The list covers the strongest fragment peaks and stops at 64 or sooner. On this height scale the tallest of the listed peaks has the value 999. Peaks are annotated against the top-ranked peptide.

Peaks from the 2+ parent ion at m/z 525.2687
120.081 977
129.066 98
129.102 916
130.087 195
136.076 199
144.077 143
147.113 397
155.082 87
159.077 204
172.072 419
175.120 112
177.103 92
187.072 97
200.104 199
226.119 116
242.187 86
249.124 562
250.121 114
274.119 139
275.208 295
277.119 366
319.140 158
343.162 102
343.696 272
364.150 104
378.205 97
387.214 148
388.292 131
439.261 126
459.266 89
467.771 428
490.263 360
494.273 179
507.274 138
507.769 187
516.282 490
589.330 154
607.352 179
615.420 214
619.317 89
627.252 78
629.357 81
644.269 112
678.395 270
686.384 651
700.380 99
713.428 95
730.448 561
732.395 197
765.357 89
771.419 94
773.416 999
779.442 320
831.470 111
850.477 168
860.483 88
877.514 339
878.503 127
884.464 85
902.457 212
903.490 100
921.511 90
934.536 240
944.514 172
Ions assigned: {"y1+ +R": 175.120, "y4+ +SVE": 490.263, "y5+ +V": 589.330, "y6+ +P": 686.384, "y6++": 343.696, "y7+ +S": 773.416, "y7++": 387.214, "y8+ +E": 902.457, "b2+ +FE": 277.119, "b3+ +S": 364.150, "y7-H2O++": 378.205, "a2+": 249.124, "Imm-F": 120.081}
Proposed sequence: FESPVSVER
Posterior probability: 0.99
Alternative assignments: none in contention
Elemental formula: C46H72N12O16; Calculated monoisotopic mass: 1048.5189 Da; Explained intensity: 34%; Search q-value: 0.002; Protein match: TonB-dependent receptor (Celly_1047, F0RES1); Location: 115-123; Species: Cellulophaga lytica

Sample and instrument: Species in the dataset: Cellulophaga lytica and Pseudosulfitobacter pseudonitzschiae. Conditions of this sample: material: cells from agar colonies; medium: RMAR agar (1.2% agar). Enzyme used for proteolysis: trypsin. Spectra from Orbitrap Exploris 480, fragmentation method HCD.